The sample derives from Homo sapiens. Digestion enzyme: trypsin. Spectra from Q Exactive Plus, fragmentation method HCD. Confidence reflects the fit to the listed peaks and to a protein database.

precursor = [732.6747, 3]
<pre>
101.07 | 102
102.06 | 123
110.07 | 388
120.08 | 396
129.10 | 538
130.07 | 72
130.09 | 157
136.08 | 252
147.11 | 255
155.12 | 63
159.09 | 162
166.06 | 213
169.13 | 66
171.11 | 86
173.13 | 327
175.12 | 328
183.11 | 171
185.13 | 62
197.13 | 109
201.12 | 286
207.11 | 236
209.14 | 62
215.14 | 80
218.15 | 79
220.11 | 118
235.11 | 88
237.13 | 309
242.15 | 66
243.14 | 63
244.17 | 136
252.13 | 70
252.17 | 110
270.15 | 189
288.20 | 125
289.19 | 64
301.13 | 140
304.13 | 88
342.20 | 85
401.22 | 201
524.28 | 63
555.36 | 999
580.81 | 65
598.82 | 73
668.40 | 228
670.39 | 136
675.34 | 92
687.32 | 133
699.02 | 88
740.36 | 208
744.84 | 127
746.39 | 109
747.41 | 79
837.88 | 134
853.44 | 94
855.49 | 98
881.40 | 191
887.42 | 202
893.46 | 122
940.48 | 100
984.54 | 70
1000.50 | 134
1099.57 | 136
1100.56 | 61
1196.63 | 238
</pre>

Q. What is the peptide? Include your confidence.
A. LSSFSWDNC(+57.02)DEGKDPAVIR
Match confidence: 99%
Next best: none

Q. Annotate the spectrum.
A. 555.36: y5 | 120.08: imm. F | 175.12: y1 | 173.13: a2 | 201.12: b2 | 881.40: y15^2 | 270.15: b3-18 | 183.11: b2-18 | 159.09: imm. W | 1099.57: y10 | 670.39: y6 | 837.88: y14^2 | 687.32: y12^2 | 744.84: y13^2 | 288.20: y2 | 102.06: imm. E | 855.49: y8 | 984.54: y9

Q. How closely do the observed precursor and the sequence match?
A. The calculated m/z is 732.6724, so the error is +3.2 ppm.

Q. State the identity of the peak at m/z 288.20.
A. At m/z 288.20: y2, corresponding to the last 2 residues (IR), charge 1+.

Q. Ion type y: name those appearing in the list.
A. y1, y2, y5, y6, y8, y9, y10, y12, y13, y14 and y15.

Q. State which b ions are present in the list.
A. b2.